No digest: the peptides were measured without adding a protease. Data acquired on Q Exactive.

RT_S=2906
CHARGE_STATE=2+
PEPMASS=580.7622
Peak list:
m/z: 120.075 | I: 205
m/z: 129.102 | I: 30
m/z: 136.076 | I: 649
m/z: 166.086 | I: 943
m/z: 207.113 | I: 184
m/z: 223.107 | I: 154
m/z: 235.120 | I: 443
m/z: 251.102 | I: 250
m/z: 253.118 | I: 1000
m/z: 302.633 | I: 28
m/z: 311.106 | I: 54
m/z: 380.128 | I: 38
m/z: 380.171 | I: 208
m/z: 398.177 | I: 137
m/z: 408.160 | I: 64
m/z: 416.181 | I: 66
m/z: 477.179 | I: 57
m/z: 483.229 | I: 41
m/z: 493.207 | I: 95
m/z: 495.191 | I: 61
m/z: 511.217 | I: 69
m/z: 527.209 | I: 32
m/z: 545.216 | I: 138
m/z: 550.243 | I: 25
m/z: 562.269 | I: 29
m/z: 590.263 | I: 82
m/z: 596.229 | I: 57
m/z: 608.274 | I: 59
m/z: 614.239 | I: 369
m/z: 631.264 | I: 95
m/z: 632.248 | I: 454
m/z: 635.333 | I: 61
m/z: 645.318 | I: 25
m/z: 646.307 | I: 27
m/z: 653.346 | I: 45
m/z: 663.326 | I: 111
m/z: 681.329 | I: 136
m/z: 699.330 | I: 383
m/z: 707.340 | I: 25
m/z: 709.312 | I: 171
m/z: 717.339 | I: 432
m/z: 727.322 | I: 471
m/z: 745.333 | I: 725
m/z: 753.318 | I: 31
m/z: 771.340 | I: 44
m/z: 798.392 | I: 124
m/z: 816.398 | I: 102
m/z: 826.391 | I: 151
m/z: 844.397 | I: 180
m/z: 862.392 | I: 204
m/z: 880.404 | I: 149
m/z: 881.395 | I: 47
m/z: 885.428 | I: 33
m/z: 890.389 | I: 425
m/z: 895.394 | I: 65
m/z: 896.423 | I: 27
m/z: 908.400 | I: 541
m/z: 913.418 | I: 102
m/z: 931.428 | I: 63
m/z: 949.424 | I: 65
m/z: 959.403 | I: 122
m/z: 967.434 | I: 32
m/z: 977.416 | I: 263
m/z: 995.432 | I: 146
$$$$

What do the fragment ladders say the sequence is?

Precursor m/z 580.7622 at 2+ works out to 1159.510 Da neutral mass.

y-ion series, C-terminus onward, starting at 19.018 (water plus a proton):
y1 166.086: +147.068 = F
y2 253.118: +87.032 = S
y3 416.181: +163.063 = Y
From: last y ion; to: whole peptide (MH+); difference: 744.34 = an open gap

b series read N-terminus first; origin at a proton (1.007):
b2 235.120: +234.113 = a gap consistent with A + Y, or F + S, or H + P
b3 398.177: +163.057 = Y
b4 545.216: +147.039 = M(+15.99)
b5 632.248: +87.032 = S
b6 745.333: +113.085 = L/I
b7 908.400: +163.067 = Y
b8 995.432: +87.032 = S
From the final b ion to the whole peptide (MH+ minus water): 147.07 = F

Combined: {234.113}YM[+15.9949]SLYSF. These steps give only the mass of each gap. L = Leu or Ile.

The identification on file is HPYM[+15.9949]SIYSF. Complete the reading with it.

234.113: HP, 234.112 by calculation
Its calculated mass is 1159.501 Da, and the precursor gives 1159.510.

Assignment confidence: 0.99
Peak identities: imm. Y = 136.076, y1 = 166.086, internal YS-CO = 223.107, b2 = 235.120, internal YS = 251.102, y2 = 253.118, internal YM[+15.9949] = 311.106, b3-H2O = 380.171, b3 = 398.177, internal PYM[+15.9949] = 408.160, y3 = 416.181, internal PYM[+15.9949]S = 495.191, b4-H2O = 527.209, b4 = 545.216, internal PYM[+15.9949]SI = 608.274, b5-H2O = 614.239, b5 = 632.248, y6-CH4SO = 699.330, a6 = 717.339, b6-H2O = 727.322, b6 = 745.333, internal PYM[+15.9949]SIY = 771.340, b7-CH4SO = 844.397, y7-CH4SO = 862.392, a7 = 880.404, b7-H2O = 890.389, b7 = 908.400, b8-CH4SO = 931.428, a8 = 967.434, b8-H2O = 977.416, b8 = 995.432